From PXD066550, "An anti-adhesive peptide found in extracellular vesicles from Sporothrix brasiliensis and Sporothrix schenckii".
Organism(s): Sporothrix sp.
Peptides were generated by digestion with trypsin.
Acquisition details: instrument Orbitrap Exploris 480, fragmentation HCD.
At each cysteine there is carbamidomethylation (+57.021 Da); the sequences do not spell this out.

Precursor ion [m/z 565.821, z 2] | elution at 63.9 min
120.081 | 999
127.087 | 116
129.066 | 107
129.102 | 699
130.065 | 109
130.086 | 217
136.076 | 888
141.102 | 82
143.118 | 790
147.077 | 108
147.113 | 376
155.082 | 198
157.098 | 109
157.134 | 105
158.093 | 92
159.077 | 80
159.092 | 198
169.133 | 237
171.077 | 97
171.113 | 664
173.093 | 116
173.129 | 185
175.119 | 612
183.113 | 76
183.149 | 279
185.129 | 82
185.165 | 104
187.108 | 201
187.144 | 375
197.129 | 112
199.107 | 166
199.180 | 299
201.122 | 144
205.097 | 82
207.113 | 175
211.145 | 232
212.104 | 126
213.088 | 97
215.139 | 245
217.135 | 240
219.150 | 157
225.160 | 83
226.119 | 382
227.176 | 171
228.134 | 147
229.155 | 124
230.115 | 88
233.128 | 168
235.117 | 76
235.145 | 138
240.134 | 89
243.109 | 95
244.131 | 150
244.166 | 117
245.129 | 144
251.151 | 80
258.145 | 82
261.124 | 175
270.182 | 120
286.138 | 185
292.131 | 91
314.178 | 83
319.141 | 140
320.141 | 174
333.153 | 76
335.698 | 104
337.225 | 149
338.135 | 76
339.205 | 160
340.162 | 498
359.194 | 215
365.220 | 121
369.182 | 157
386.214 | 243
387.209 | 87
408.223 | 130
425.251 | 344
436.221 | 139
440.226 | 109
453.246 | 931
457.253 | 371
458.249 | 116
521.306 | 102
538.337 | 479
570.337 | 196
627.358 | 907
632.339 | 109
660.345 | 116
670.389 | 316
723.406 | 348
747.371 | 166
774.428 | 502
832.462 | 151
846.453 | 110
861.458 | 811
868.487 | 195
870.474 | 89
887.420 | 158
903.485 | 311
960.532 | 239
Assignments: 120.081 Imm-F, 143.118 a2, 158.093 y1-NH3, 171.113 b2, 175.119 y1, 270.182 b3, 292.131 int SFG, 339.205 b4-H2O, 386.214 y3, 440.226 y4-NH3, 457.253 y4, 570.337 y5, 627.358 y6, 774.428 y7, 861.458 y8, 960.532 y9
Sequence: GIVSFGIAPNR - high
Modifications: none
Elemental formula: C51H83N15O14
Theoretical neutral mass: 1129.6244 Da
Matched intensity: 30%
Bond coverage: 8 of 10
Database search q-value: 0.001
Observed mass: 1129.627 Da
Order taken from the database: G1-I2, P9-N10